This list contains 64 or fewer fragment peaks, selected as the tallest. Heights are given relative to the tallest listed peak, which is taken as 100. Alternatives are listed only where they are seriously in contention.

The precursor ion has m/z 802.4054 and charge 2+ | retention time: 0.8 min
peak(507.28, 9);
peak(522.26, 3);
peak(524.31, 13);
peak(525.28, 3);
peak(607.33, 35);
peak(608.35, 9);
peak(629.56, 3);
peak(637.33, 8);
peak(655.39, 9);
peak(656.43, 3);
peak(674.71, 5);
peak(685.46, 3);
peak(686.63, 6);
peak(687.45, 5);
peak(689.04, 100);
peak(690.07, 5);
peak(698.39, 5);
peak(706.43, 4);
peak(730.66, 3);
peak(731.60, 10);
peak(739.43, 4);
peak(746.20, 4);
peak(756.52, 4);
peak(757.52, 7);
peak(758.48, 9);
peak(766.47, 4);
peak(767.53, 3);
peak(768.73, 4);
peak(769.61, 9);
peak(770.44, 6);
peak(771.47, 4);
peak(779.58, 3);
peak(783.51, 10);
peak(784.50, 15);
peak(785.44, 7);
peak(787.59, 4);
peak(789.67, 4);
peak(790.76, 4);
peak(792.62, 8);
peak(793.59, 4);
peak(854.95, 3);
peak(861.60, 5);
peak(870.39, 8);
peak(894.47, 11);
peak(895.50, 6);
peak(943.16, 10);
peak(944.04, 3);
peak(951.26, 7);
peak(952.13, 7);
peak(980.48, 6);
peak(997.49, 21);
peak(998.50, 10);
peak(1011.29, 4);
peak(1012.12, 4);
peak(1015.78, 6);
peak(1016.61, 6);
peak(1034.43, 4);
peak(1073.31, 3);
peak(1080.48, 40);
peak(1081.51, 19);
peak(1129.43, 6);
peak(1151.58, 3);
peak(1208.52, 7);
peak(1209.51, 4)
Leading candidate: INPAGAPNYVPGE(me)YK (probable)
Elemental formula: C74H110N18O22 | Calculated monoisotopic mass: 1602.8042 Da | Mass error: -5.0 ppm | Matched intensity: 51% | Bond coverage: 5 of 14 | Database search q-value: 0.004 | Measured neutral mass: 1602.796 Da
Ions assigned: 507.28 is b(6)-NH3; 524.31 is b(6); 525.28 is b(6) 13C; 607.33 is y(5); 608.35 is y(5) 13C; 689.04 is y(13)^2; 706.43 is y(6); 870.39 is a(9); 980.48 is b(10)-NH3; 997.49 is b(10); 998.50 is b(10) 13C; 1080.48 is y(9); 1081.51 is y(9) 13C; 1208.52 is y(11); 1209.51 is y(11) 13C

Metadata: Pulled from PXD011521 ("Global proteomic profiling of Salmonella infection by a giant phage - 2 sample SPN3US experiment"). Proteins were digested with trypsin. Recorded on LTQ Orbitrap Velos. Expect fragment mass errors of up to 0.5 m/z.